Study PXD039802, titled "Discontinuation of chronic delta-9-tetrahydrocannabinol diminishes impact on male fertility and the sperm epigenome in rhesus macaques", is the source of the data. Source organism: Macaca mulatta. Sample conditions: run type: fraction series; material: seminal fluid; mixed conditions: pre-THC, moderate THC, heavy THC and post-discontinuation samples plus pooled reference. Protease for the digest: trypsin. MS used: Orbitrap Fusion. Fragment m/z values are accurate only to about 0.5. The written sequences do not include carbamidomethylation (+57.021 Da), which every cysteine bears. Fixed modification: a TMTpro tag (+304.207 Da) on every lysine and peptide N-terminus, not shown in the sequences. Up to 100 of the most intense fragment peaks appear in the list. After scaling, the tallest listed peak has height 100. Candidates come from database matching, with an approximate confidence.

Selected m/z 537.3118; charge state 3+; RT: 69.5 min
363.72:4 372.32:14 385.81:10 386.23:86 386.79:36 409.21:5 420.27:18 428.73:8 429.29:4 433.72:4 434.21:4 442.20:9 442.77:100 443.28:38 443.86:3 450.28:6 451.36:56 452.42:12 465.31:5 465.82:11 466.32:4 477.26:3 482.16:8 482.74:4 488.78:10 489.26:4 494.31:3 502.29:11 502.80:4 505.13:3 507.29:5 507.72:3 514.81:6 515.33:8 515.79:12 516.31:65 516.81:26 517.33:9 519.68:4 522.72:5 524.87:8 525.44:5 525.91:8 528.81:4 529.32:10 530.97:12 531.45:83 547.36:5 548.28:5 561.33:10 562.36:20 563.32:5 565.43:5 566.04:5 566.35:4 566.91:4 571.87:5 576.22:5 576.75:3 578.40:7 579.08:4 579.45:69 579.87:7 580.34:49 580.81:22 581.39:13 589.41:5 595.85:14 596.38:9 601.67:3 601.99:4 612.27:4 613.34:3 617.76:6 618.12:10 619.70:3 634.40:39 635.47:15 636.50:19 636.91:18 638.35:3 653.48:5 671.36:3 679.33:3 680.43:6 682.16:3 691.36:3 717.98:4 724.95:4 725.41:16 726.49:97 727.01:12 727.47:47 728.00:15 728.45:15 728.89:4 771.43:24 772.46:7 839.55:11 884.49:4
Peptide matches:
- DVDHLFQK | 0.99
PTMs: only the fixed ones; Molecular formula: C61[13C]14H118N14[15N]4O20; Order taken from the database: V2-D3
Fragment assignments:
- 386.23: b4^2
- 420.27: b1 or y4^2
- 442.77: b5^2
- 451.36: y1
- 452.42: y1 M+1
- 488.78: y5^2
- 516.31: b6^2
- 531.45: p-H2O^3
- 562.36: y2-NH3
- 563.32: y2-NH3 M+1
- 579.45: y2
- 595.85: y7^2
- 634.40: b3
- 635.47: b3 M+1
- 726.49: y3
- 771.43: b4
- 772.46: b4 M+1
- 839.55: y4
- 884.49: b5